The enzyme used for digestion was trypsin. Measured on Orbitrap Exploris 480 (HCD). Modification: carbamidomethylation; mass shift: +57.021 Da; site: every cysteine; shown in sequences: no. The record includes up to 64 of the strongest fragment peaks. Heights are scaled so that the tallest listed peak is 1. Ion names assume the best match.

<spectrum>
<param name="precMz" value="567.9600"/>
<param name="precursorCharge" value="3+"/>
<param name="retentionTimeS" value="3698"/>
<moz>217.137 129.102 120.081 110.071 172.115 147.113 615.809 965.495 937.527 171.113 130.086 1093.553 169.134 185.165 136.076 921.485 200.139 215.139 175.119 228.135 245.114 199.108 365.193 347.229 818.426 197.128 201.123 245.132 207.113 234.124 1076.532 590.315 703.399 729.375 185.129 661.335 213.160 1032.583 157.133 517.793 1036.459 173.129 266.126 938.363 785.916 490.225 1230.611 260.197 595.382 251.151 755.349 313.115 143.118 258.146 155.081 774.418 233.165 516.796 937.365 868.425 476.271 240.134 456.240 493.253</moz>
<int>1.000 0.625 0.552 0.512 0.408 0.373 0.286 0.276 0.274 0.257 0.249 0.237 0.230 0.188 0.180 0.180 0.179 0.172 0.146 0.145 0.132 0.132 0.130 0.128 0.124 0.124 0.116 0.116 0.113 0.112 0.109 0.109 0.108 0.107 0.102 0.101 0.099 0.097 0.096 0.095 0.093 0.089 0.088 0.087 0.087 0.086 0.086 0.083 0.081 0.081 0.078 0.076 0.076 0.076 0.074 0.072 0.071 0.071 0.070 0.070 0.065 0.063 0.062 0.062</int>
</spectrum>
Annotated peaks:
147.113 → y1 +K
260.197 → y2 +I
347.229 → y3 +S
476.271 → y4 +E
590.315 → y5 +N
703.399 → y6 +L
818.426 → y7 +D
965.495 → y8 +F
1093.553 → y9 +Q
1230.611 → y10 +H
615.809 → y10++
729.375 → y12++ +NL
785.916 → y13++ +I
245.132 → b2 +MI
129.102 → y1-H2O
130.086 → y1-NH3
1076.532 → y9-NH3
217.137 → a2
173.129 → internal SI-CO
200.139 → internal IN-CO
201.123 → internal SI
228.135 → internal IN
251.151 → internal LH
266.126 → internal HQ
365.193 → internal NLH
493.253 → internal NLHQ
110.071 → H immonium
120.081 → F immonium
Proposed sequence: MINLHQFDLNESIK, probability 0.99
PTMs: none; Molecular formula: C75H120N20O23S; Mass error: +1.5 ppm